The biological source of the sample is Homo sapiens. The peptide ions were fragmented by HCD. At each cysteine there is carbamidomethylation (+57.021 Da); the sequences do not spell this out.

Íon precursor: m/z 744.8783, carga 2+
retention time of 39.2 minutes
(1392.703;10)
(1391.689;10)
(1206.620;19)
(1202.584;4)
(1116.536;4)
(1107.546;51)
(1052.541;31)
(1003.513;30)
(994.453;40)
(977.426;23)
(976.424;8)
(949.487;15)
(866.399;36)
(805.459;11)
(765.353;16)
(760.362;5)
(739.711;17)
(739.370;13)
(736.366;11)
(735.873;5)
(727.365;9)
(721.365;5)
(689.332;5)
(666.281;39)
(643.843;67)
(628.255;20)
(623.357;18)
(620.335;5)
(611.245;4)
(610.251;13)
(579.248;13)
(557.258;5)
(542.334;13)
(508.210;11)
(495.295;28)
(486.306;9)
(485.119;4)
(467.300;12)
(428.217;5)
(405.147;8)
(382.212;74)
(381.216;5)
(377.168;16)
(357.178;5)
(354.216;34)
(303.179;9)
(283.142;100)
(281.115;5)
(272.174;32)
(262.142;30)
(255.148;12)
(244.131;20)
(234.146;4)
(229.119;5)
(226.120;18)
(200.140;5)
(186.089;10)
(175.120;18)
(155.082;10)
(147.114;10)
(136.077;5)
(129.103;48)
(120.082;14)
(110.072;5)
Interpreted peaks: 262.14 y2 | 377.17 y3 | 508.21 y4 | 579.25 y5 | 666.28 y6 | 765.35 y7 | 866.40 y8 | 994.45 y9 | 1107.55 y10 | 1206.62 y11 | 1391.69 y13 | 155.08 b2 | 283.14 b3 | 382.21 b4 | 495.30 b5 | 623.36 b6 | 244.13 y2-H2O | 977.43 y9-NH3 | 805.46 b8-H2O | 255.15 a3 | 354.22 a4 | 467.30 a5 | 735.87 precursor-H2O²⁺ | 736.37 precursor-NH3²⁺ | 186.09 internal GQ | 405.15 internal SAMD | 1392.70 y13 13C
Sequences that fit:
* PGQVIQTVSAMDKD - 0.99
Formula: C62H105N17O23S
Precursor error: +8.8 ppm
Share of listed intensity explained: 58%
Protein's organism: Homo sapiens